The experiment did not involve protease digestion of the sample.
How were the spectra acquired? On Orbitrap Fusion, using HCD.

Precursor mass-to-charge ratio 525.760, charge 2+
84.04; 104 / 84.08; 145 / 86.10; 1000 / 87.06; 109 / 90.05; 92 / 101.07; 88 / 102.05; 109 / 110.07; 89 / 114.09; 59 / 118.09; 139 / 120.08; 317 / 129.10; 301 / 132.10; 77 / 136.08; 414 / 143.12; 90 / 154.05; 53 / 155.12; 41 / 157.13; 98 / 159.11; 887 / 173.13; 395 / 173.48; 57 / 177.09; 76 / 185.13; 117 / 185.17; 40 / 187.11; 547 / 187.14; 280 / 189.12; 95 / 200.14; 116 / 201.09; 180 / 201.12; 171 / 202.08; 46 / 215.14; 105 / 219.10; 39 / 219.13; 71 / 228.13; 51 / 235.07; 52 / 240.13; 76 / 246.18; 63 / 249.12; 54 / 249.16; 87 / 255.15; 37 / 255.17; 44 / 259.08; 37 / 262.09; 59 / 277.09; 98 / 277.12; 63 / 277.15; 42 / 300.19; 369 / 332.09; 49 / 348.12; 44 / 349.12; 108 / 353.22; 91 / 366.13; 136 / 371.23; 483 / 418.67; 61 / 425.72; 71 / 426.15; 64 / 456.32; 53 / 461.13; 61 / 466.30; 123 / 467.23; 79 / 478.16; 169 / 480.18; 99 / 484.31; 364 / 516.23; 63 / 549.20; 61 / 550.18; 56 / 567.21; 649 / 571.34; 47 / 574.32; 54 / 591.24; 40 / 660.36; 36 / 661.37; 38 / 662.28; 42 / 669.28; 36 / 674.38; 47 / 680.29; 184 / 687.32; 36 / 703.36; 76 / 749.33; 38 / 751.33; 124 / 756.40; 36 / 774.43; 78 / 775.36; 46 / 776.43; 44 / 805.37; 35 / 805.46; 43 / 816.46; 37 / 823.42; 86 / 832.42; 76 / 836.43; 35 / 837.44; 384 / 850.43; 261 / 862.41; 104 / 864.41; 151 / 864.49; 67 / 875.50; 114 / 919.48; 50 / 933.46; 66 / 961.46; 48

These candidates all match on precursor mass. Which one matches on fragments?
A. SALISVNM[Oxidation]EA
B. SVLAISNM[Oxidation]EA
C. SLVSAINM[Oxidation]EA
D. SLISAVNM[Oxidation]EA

The answer is B. b and y ions with a match: 7 for A, 15 for B, 10 for C and 8 for D.

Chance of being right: 99%
Annotated peaks: {"90.05": "y1", "219.10": "y2", "366.13": "y3", "480.18": "y4", "567.21": "y5", "680.29": "y6", "751.33": "y7", "864.41": "y8", "187.11": "b2", "300.19": "b3", "371.23": "b4", "484.31": "b5", "571.34": "b6", "832.42": "b8", "961.46": "b9", "201.09": "y2-H2O", "348.12": "y3-H2O", "549.20": "y5-H2O", "550.18": "y5-NH3", "662.28": "y6-H2O", "353.22": "b4-H2O", "466.30": "b5-H2O", "159.11": "a2", "456.32": "a5", "157.13": "internal LA-CO", "185.13": "internal LA", "202.08": "internal SN", "259.08": "internal M[Oxidation]E-H2O", "262.09": "internal NM[Oxidation]", "277.09": "internal M[Oxidation]E", "349.12": "internal SNM[Oxidation]", "478.16": "internal SNM[Oxidation]E", "84.04": "imm E-H2O", "86.10": "imm L/I", "87.06": "imm N", "102.05": "imm E"}
Probable co-eluting peptide: SLFEEAQKV, charge 2, m/z 525.78; its peaks: y1 118.09, b2 201.12, y2 246.18, y5 574.32, y6 703.36, b7 805.37, y7 850.43